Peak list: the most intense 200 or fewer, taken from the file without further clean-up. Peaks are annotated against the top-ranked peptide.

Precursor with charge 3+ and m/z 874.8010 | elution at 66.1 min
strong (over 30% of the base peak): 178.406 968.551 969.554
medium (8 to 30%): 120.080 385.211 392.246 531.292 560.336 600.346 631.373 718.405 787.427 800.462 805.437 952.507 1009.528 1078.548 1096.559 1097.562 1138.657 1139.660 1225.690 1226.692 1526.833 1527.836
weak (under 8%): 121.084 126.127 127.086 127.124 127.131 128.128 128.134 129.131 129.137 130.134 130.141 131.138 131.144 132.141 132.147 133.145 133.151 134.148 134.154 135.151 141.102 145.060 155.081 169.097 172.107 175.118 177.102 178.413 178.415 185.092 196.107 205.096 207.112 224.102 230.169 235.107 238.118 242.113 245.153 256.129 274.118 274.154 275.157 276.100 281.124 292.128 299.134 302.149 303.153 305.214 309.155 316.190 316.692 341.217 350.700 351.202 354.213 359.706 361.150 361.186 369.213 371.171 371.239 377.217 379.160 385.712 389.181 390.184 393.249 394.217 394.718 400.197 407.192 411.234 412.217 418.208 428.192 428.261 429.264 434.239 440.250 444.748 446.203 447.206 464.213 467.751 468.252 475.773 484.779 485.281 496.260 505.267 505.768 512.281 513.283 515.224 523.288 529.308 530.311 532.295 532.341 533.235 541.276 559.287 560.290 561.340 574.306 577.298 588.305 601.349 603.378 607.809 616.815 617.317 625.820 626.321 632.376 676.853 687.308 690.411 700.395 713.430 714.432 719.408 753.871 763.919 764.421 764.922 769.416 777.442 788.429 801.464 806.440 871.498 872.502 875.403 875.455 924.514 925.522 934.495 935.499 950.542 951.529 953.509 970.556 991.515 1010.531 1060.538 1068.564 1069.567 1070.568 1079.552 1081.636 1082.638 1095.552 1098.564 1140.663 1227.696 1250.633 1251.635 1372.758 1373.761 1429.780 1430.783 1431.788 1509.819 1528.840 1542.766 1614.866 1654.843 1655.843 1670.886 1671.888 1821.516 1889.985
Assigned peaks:
y10 968.551
y10 M+1 969.554
b9 1096.559
y12 1138.657
b4 631.373
y16 M+1 1527.836
y13 1225.690
immonium F 120.080
b1 392.246
y13 M+1 1226.692
b3 560.336
y16 1526.833
b6 805.437
b9 M+1 1097.562
b5 718.405
b6-H2O 787.427
b8 1009.528
y12 M+1 1139.660
b7 952.507
y8 800.462
b9-H2O 1078.548
y6 600.346
y10 M+2 970.556
a9 1068.564
y4 428.261
internal PG 155.081
b9-H2O M+1 1079.552
internal PGFSGL 559.287
internal PGF 302.149
b8 M+1 1010.531
y11 1081.636
b6 M+1 806.440
y5 529.308
y15 M+1 1430.783
y15 1429.780
b5-H2O 700.395
internal FGSP 389.181
y16 M+2 1528.840
internal PGFSG 446.203
b7-H2O 934.495
y9 871.498
b6-H2O M+1 788.429
a9 M+1 1069.567
a7 924.514
b4 M+1 632.376
b7 M+1 953.509
y7 713.430
y16++ 763.919
y14 M+1 1373.761
y1 175.118
y14 1372.758
b3 M+1 561.340
y10++ 484.779
internal SFG 292.128
y8 M+1 801.464
y16++ M+1 764.421
y11 M+1 1082.638
internal PAS 256.129
internal SF-CO 207.112
y10-NH3 951.529
y13 M+2 1227.696
b5 M+1 719.408
internal PG-CO 127.086
internal PA-CO 141.102
y6 M+1 601.349
y9 M+1 872.502
y10-H2O 950.542
tag reporter 134.154
internal SFG-H2O 274.118
tag reporter 126.127
y12 M+2 1140.663
tag reporter 133.145
tag reporter 129.131
b1 M+1 393.249
b9 M+2 1098.564
a4 603.378
tag reporter 131.144
internal GSP-H2O 224.102
tag reporter 129.137
tag reporter 132.141
y18 M+1 1671.888
tag reporter 132.147
tag reporter 130.141
tag reporter 127.131
b7-H2O M+1 935.499
tag reporter 128.128
tag reporter 128.134
internal GSP 242.113
internal GSPG 299.134
tag reporter 134.148
internal PA 169.097
y10++ M+1 485.281
y3 371.239
tag reporter 135.151
tag reporter 131.138
b11 1250.633
tag reporter 127.124
internal PGFSGL M+1 560.290
a3 532.341
y4-NH3 411.234
internal SF 235.107
tag reporter 133.151
tag reporter 130.134
y18 1670.886
internal PAS-H2O 238.118
y15 M+2 1431.788
y16++ M+2 764.922
y5 M+1 530.311
internal PGFSG M+1 447.206
tag ion 305.214
a6 777.442
y5-NH3 512.281
y4 M+1 429.264
a7 M+1 925.522
internal GS 145.060
a5 690.411
internal FGSP M+1 390.184
internal FG-CO 177.102
y7 M+1 714.432
internal PGF M+1 303.153
internal LPAS 369.213
internal SSFG 379.160
b11 M+1 1251.635
y3-NH3 354.213
internal FG 205.096
b15 M+1 1655.843
b8-H2O 991.515
a9 M+2 1070.568
internal SP 185.092
immonium F M+1 121.084
internal PASLA 440.250
b15 1654.843
y10-H2O++ 475.773
Proposed peptide: [+304.2071]-SPAASSFGSPGFSGLPASLATGPVR
ID confidence: near certain
Close rivals: none
Modifications: a TMTpro tag on the N-terminus | Calculated mass: 2621.3774 Da | Precursor error: +1.4 ppm | Bonds covered: 22 of 24 | Species: Homo sapiens | Observed mass: 2621.381 Da

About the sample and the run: The sample was obtained from Homo sapiens. Digestion of the proteins employed trypsin. Recorded with HCD fragmentation (instrument: Orbitrap Fusion Lumos).